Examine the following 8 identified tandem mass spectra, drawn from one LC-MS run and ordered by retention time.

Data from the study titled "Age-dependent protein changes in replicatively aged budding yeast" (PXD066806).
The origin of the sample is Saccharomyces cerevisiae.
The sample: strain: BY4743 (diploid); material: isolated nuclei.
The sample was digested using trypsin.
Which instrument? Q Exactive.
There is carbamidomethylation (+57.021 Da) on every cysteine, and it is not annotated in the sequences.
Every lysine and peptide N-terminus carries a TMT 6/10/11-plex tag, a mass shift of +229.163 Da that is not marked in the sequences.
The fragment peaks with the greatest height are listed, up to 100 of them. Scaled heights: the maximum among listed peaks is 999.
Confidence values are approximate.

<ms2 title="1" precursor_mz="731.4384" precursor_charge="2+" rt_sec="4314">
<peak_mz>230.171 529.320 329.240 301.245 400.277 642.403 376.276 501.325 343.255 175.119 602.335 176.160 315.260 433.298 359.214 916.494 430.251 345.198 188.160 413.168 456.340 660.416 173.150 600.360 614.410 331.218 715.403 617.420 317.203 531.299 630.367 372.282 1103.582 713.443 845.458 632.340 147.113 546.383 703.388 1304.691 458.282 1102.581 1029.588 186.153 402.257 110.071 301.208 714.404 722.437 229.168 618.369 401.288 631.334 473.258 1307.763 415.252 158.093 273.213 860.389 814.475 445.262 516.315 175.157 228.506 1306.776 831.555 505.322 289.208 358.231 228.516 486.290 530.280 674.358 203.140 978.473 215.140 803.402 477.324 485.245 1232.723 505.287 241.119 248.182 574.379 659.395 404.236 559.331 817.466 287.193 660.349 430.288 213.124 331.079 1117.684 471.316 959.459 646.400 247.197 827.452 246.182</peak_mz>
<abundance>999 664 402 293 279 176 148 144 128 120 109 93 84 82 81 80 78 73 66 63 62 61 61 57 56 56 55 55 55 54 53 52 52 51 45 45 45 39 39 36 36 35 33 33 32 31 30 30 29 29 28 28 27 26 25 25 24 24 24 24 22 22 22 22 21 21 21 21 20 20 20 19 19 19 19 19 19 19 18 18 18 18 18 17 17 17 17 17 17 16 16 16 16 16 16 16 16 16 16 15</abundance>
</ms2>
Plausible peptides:
1. DQGTTIAIGK | 90%
PTMs: only the fixed ones
Theoretical neutral mass: 1460.8604 Da
Share of listed intensity explained: 28%
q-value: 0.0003
Source protein: Eukaryotic peptide chain release factor GTP-binding subunit (SUP35, P05453)
Peak assignments: 376.276 -> y1, 433.298 -> y2, 546.383 -> y3, 617.420 -> y4, 831.555 -> y6, 1117.684 -> y9, 345.198 -> b1, 473.258 -> b2, 530.280 -> b3, 631.334 -> b4, 845.458 -> b6, 916.494 -> b7, 1029.588 -> b8, 827.452 -> b6-H2O, 317.203 -> a1, 445.262 -> a2, 817.466 -> a6, 722.437 -> precursor-H2O++, 230.171 -> intact tag

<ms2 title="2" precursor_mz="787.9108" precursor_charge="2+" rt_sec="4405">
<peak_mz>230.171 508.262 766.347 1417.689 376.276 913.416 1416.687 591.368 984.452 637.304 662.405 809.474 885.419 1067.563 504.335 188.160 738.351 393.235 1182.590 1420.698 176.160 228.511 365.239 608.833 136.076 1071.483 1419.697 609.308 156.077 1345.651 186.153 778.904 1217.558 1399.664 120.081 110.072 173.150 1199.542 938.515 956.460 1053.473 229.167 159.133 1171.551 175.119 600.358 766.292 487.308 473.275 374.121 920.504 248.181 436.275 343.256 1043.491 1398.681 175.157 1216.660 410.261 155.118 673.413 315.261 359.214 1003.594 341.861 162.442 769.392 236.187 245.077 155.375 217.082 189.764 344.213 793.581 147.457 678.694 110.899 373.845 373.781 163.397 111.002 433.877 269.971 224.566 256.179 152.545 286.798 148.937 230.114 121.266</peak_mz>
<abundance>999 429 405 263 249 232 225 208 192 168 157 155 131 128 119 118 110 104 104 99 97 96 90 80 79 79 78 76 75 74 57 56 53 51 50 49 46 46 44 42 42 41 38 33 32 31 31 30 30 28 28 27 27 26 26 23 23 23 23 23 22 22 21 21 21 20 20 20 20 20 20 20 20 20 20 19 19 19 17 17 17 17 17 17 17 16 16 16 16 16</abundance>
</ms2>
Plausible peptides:
1. YDEEFASQK | 99%
PTMs: only the fixed ones
Theoretical neutral mass: 1573.8030 Da
Share of listed intensity explained: 66%
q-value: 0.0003
Source protein: Carboxypeptidase Y (PRC1, P00729)
Peak assignments: 376.276 -> y1, 504.335 -> y2, 591.368 -> y3, 662.405 -> y4, 809.474 -> y5, 938.515 -> y6, 1067.563 -> y7, 1182.590 -> y8, 393.235 -> b1, 508.262 -> b2, 637.304 -> b3, 766.347 -> b4, 913.416 -> b5, 984.452 -> b6, 1071.483 -> b7, 1199.542 -> b8, 487.308 -> y2-NH3, 920.504 -> y6-H2O, 1053.473 -> b7-H2O, 365.239 -> a1, 609.308 -> a3, 738.351 -> a4, 885.419 -> a5, 956.460 -> a6, 1043.491 -> a7, 1171.551 -> a8, 778.904 -> precursor-H2O++, 217.082 -> int DE-CO, 245.077 -> int DE, 374.121 -> int DEE, 120.081 -> imm F, 136.076 -> imm Y, 230.171 -> intact tag

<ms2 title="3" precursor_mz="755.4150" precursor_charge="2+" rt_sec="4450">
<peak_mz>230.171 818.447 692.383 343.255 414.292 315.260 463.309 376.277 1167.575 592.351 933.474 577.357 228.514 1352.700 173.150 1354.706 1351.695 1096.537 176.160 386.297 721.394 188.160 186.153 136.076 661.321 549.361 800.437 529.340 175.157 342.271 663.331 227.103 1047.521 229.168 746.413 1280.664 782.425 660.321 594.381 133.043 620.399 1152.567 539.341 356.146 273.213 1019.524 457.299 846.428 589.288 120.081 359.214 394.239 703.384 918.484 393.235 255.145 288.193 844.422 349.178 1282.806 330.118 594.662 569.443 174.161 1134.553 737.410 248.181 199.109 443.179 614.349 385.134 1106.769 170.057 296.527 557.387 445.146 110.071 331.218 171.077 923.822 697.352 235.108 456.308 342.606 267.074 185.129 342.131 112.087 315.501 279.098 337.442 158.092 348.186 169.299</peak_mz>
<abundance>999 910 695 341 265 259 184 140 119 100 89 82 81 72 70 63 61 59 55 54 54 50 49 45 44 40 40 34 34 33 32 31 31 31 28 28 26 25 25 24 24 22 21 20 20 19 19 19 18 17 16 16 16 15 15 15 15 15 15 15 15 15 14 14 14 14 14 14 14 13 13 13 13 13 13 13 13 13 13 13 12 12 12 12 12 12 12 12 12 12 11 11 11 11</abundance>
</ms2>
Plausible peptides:
1. IAYDPEESK | 99%
PTMs: only the fixed ones
Theoretical neutral mass: 1508.8128 Da
Share of listed intensity explained: 76%
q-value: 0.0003
Source protein: Vacuolar protein sorting-associated protein 74 (VPS74, Q06385)
Peak assignments: 376.277 -> y1, 463.309 -> y2, 592.351 -> y3, 721.394 -> y4, 818.447 -> y5, 933.474 -> y6, 1096.537 -> y7, 1167.575 -> y8, 343.255 -> b1, 414.292 -> b2, 577.357 -> b3, 692.383 -> b4, 918.484 -> b6, 1047.521 -> b7, 1134.553 -> b8, 703.384 -> y4-H2O, 800.437 -> y5-H2O, 315.260 -> a1, 386.297 -> a2, 549.361 -> a3, 1019.524 -> a7, 746.413 -> precursor-H2O++, 199.109 -> int PE-CO, 227.103 -> int PE, 235.108 -> int AY, 279.098 -> int YD, 342.131 -> int DPE, 356.146 -> int PEE, 443.179 -> int PEES, 136.076 -> imm Y, 230.171 -> intact tag

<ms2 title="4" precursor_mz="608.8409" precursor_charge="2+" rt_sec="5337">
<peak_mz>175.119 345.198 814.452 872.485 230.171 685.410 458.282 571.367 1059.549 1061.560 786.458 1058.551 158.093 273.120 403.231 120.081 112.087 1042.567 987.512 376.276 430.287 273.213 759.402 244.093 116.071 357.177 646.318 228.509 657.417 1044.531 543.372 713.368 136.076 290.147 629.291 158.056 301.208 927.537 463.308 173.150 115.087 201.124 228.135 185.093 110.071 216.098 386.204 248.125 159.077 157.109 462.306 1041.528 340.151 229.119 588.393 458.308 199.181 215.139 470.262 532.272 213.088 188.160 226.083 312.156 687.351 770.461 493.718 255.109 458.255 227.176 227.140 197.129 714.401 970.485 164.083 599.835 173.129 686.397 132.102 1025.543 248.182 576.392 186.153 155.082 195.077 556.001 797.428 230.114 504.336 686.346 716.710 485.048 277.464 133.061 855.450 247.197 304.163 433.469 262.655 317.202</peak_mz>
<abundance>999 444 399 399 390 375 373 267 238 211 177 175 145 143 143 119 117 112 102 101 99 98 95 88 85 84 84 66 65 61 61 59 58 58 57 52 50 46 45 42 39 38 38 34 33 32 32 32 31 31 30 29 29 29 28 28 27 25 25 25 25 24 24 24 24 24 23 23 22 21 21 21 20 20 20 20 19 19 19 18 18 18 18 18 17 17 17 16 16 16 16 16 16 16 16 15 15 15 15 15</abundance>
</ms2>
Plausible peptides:
1. DILNEIDR | 99%
PTMs: only the fixed ones
Theoretical neutral mass: 1215.6662 Da
Share of listed intensity explained: 69%
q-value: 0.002
Source protein: T-complex protein 1 subunit gamma (CCT3, P39077)
Peak assignments: 175.119 -> y1, 290.147 -> y2, 403.231 -> y3, 532.272 -> y4, 646.318 -> y5, 759.402 -> y6, 872.485 -> y7, 345.198 -> b1, 458.282 -> b2, 571.367 -> b3, 685.410 -> b4, 814.452 -> b5, 927.537 -> b6, 1042.567 -> b7, 157.109 -> y1-H2O, 158.093 -> y1-NH3, 273.120 -> y2-NH3, 386.204 -> y3-NH3, 629.291 -> y5-NH3, 797.428 -> b5-NH3, 1025.543 -> b7-NH3, 317.202 -> a1, 430.287 -> a2, 543.372 -> a3, 657.417 -> a4, 786.458 -> a5, 599.835 -> precursor-H2O++, 199.181 -> int IL-CO, 201.124 -> int ID-CO, 216.098 -> int NE-CO, 226.083 -> int NE-H2O, 227.176 -> int IL, 228.135 -> int LN, 229.119 -> int ID, 244.093 -> int NE, 357.177 -> int LNE, 470.262 -> int ILNE, 112.087 -> imm R-NH3, 230.171 -> intact tag

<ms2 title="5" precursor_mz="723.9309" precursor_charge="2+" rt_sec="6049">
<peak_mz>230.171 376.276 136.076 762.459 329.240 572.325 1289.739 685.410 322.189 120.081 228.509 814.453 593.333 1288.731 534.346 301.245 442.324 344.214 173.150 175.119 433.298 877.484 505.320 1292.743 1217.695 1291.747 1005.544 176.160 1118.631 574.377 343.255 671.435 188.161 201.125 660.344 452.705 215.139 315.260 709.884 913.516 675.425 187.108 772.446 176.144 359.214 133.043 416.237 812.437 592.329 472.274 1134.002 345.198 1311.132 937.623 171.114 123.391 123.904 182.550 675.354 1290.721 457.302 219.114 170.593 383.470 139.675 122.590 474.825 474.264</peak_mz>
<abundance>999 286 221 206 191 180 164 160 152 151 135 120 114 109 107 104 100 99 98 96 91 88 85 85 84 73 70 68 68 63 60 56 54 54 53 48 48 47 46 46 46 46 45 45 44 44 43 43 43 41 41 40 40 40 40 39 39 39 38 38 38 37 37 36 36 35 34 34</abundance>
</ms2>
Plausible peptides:
1. VLQDSGLEK | 99%
PTMs: only the fixed ones
Theoretical neutral mass: 1445.8495 Da
Share of listed intensity explained: 40%
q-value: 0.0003
Source protein: Endoplasmic reticulum chaperone BiP (KAR2, P16474)
Peak assignments: 376.276 -> y1, 505.320 -> y2, 675.425 -> y4, 762.459 -> y5, 877.484 -> y6, 1005.544 -> y7, 1118.631 -> y8, 329.240 -> b1, 442.324 -> b2, 685.410 -> b4, 772.446 -> b5, 812.437 -> b6-NH3, 301.245 -> a1, 230.171 -> intact tag

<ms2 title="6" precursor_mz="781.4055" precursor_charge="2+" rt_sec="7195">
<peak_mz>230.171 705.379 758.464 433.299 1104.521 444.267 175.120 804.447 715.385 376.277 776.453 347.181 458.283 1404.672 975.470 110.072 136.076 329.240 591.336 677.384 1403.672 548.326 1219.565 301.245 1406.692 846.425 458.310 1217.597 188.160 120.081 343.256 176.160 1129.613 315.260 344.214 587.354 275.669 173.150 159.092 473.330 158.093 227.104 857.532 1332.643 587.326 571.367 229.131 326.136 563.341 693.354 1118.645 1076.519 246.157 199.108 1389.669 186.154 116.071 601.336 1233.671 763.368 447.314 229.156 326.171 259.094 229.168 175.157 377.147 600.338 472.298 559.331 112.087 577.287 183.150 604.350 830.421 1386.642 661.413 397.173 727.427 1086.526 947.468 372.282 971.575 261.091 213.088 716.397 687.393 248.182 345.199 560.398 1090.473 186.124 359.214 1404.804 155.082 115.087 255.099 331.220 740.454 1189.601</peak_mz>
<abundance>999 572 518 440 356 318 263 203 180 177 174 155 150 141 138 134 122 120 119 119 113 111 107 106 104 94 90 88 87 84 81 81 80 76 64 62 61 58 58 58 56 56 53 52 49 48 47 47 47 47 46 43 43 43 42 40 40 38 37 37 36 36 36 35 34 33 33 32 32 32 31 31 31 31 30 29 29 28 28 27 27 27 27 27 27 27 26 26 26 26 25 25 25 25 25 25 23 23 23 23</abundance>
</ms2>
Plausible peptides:
1. LDEQMEELVAR | 99%
PTMs: only the fixed ones
Theoretical neutral mass: 1560.8020 Da
Share of listed intensity explained: 34%
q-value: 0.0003
Source protein: Acetyl-CoA carboxylase (ACC1, Q00955)
Peak assignments: 175.120 -> y1, 246.157 -> y2, 458.310 -> y4, 587.354 -> y5, 716.397 -> y6, 1219.565 -> y10, 343.256 -> b1, 458.283 -> b2, 587.326 -> b3, 715.385 -> b4, 846.425 -> b5, 975.470 -> b6, 1104.521 -> b7, 1217.597 -> b8, 158.093 -> y1-NH3, 229.131 -> y2-NH3, 1086.526 -> y9-H2O, 315.260 -> a1, 559.331 -> a3, 687.393 -> a4, 947.468 -> a6, 1076.519 -> a7, 1189.601 -> a8, 112.087 -> imm R-NH3, 230.171 -> intact tag

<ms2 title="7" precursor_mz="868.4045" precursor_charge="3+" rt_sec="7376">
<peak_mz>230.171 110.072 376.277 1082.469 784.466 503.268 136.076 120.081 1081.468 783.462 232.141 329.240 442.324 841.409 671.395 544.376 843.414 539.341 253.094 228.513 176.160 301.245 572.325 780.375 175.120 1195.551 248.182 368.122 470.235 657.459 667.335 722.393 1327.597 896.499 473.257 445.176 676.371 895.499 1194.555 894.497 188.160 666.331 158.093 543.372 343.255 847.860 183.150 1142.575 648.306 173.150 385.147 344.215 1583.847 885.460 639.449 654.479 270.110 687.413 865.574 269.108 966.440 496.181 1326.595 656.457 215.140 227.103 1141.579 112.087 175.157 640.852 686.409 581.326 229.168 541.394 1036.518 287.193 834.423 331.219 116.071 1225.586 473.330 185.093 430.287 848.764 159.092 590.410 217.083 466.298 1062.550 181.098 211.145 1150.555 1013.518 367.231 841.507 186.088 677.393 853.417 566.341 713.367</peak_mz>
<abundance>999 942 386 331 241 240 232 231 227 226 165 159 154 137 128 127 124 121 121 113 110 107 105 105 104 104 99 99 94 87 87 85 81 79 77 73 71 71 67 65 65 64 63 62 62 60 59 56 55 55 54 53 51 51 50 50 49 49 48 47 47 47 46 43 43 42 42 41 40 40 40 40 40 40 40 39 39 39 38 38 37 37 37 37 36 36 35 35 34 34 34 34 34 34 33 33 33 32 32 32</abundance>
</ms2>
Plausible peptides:
1. GTDYNADDLMHDDQPFYK | 99%
PTMs: only the fixed ones
Theoretical neutral mass: 2602.2052 Da
Share of listed intensity explained: 45%
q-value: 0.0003
Source protein: Low-affinity glucose transporter HXT4 (HXT4, P32467)
Peak assignments: 376.277 -> y1, 539.341 -> y2, 686.409 -> y3, 783.462 -> y4, 1141.579 -> y7, 287.193 -> b1, 503.268 -> b3, 666.331 -> b4, 780.375 -> b5, 966.440 -> b7, 1081.468 -> b8, 1194.555 -> b9, 894.497 -> y5-NH3, 368.122 -> int HDD, 496.181 -> int HDDQ, 110.072 -> imm H, 120.081 -> imm F, 136.076 -> imm Y, 230.171 -> intact tag, 895.499 -> y5-NH3 13C, 896.499 -> y5-NH3 13C2, 1142.575 -> y7 13C

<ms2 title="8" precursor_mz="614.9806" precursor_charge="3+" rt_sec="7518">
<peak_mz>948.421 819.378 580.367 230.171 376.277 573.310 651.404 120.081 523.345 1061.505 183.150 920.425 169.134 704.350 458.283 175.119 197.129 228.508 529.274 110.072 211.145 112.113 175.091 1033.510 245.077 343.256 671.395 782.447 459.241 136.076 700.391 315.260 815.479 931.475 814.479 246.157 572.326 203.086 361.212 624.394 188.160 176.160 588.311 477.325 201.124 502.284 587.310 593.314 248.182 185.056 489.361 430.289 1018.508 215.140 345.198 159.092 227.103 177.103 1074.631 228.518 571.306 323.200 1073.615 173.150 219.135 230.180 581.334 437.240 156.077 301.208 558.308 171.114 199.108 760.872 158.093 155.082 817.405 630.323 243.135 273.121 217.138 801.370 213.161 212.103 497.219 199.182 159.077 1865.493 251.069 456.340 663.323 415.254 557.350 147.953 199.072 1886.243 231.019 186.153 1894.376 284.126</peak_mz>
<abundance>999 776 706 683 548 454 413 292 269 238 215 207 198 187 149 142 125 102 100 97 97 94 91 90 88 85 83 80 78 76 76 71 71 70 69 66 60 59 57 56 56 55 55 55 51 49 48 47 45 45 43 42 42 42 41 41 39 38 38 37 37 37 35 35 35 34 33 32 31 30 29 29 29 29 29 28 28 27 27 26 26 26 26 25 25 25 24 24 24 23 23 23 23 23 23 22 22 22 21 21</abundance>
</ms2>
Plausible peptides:
1. IDDMDELMAGFK | 99%
PTMs: only the fixed ones
Theoretical neutral mass: 1841.9309 Da
Share of listed intensity explained: 64%
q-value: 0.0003
Source protein: Asparagine--tRNA ligase, cytoplasmic (DED81, P38707)
Peak assignments: 376.277 -> y1, 523.345 -> y2, 580.367 -> y3, 651.404 -> y4, 782.447 -> y5, 343.256 -> b1, 458.283 -> b2, 573.310 -> b3, 704.350 -> b4, 819.378 -> b5, 948.421 -> b6, 1061.505 -> b7, 801.370 -> b5-H2O, 315.260 -> a1, 430.289 -> a2, 920.425 -> a6, 1033.510 -> a7, 175.091 -> int MA-CO, 203.086 -> int MA, 215.140 -> int EL-CO, 243.135 -> int EL, 245.077 -> int DE, 120.081 -> imm F, 230.171 -> intact tag